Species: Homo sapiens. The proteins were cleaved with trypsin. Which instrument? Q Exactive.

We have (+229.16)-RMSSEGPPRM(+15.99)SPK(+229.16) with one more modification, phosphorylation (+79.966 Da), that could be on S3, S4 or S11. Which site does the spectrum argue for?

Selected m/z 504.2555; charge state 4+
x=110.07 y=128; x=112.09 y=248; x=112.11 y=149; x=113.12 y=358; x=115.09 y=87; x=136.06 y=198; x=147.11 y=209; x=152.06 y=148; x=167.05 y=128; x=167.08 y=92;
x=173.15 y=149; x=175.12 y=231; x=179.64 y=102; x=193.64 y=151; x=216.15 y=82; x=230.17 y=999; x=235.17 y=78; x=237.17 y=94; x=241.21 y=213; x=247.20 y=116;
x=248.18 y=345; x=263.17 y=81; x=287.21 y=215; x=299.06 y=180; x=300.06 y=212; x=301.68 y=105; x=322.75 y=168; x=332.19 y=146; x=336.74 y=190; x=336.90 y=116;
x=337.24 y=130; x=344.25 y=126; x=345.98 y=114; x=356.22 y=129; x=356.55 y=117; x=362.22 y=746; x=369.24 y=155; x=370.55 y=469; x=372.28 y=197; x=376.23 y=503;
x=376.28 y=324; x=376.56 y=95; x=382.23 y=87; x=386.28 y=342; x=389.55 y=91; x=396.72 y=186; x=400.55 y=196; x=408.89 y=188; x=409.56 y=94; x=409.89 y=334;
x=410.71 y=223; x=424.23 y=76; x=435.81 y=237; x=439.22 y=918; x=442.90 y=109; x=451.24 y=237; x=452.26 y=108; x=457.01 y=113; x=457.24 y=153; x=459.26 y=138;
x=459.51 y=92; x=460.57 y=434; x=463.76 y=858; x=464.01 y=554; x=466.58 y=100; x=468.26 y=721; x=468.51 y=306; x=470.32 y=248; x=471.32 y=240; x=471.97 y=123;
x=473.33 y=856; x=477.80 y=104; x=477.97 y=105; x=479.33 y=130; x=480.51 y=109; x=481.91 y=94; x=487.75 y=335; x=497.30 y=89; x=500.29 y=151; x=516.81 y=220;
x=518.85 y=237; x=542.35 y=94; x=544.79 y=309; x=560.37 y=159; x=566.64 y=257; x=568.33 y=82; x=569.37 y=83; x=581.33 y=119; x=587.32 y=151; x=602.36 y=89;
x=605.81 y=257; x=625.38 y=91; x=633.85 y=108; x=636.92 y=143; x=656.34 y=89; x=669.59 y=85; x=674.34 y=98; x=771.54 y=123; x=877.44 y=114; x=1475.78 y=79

The position is S11, as in (+229.16)-RMSSEGPPRM(+15.99)S(+79.97)PK(+229.16). Fits S11, not S4: b9^3+ at 409.89, b6^2+ at 439.22 and b7^2+ at 487.75. Putting the modification on S11 matches b9^3+ at 409.89, b6^2+ at 439.22 and b7^2+ at 487.75; putting it on S3 does not.

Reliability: 0.99
Identified fragments:
230.17: whole tag
439.22: b6^2+
473.33: y2
487.75: b7^2+
409.89: b9^3+
376.28: y1
605.81: b9-NH3^2+
112.09: R-NH3 immonium
410.71: b5^2+
587.32: b3-NH3
500.29: b2-NH3
193.64: b1^2+
877.44: b6
674.34: b4-NH3
237.17: y2^2+
542.35: y3-H3PO4